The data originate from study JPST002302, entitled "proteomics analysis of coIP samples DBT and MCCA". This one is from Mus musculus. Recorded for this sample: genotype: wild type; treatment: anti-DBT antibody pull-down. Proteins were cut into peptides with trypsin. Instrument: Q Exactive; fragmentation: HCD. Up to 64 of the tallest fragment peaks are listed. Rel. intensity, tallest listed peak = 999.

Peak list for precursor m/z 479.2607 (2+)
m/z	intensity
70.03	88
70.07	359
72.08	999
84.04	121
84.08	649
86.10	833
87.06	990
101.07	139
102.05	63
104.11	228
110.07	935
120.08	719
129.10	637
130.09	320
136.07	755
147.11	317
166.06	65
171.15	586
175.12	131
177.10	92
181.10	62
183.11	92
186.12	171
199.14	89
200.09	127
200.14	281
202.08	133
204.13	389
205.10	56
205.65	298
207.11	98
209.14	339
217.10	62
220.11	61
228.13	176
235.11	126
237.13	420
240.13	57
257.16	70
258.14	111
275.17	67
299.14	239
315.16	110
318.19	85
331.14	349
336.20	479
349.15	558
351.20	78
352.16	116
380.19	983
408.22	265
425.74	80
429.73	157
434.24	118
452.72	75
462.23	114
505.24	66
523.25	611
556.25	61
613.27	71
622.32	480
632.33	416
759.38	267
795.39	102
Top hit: VVHVN(deam)GFGK
Probability: 99%
Modifications: deamidation on N5; Formula: C44H68N12O12; Explained intensity: 56%; Bond coverage: 8 of 8; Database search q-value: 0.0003
Annotation:
  72.08 immonium V
  84.08 immonium K-17
  110.07 immonium H
  120.08 immonium F
  129.10 y1-18
  130.09 y1-17
  147.11 y1
  171.15 a2
  177.10 int. GF-28
  186.12 y2-18
  199.14 b2
  204.13 y2
  205.10 int. GF
  209.14 int. VH-28
  237.13 int. VH
  318.19 b3-18
  336.20 b3
  351.20 y3
  352.16 int. HVN(deam)
  380.19 y7(2+)
  408.22 y4
  429.73 y8(2+)
  523.25 y5
  622.32 y6
  759.38 y7